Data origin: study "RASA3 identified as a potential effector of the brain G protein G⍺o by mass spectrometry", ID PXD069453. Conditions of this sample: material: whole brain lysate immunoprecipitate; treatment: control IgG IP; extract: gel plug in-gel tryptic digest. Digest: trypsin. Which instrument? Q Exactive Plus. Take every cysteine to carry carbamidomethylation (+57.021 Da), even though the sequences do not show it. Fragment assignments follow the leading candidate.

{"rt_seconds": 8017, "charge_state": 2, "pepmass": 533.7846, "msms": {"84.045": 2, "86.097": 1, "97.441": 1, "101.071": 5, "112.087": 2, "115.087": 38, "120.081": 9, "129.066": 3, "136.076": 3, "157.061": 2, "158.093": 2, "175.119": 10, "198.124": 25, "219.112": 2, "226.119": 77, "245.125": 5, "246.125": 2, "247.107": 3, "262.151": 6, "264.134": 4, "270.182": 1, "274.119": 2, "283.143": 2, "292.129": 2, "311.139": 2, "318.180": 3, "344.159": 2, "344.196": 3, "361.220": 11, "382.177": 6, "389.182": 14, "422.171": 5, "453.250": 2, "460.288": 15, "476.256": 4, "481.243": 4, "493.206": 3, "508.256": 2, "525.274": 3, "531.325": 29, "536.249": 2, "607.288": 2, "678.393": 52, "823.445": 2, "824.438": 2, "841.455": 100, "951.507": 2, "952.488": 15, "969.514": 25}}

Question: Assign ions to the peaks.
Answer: 175.12 y1 +R | 262.15 y2 +S | 361.22 y3 +V | 460.29 y4 +V | 531.33 y5 +A | 678.39 y6 +F | 841.46 y7 +Y | 969.51 y8 +Q | 226.12 b2 +PQ | 389.18 b3 +Y | 536.25 b4 +F | 607.29 b5 +A | 158.09 y1-NH3 | 245.13 y2-NH3 | 344.20 y3-NH3 | 823.45 y7-H2O | 824.44 y7-NH3 | 951.51 y8-H2O | 952.49 y8-NH3 | 476.26 y8-H2O++ | 198.12 a2 | 508.26 a4 | 525.27 parent-NH3++ | 219.11 int FA | 264.13 int QY-CO | 270.18 int AVV | 283.14 int YF-CO | 292.13 int QY | 311.14 int YF | 318.18 int FAV | 382.18 int YFA | 481.24 int YFAV | 84.05 Q-NH3 immonium | 101.07 Q immonium | 112.09 R-NH3 immonium | 120.08 F immonium | 136.08 Y immonium

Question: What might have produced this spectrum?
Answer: PQYFAVVSR, 90%

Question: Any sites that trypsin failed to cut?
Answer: Missed sites: 0.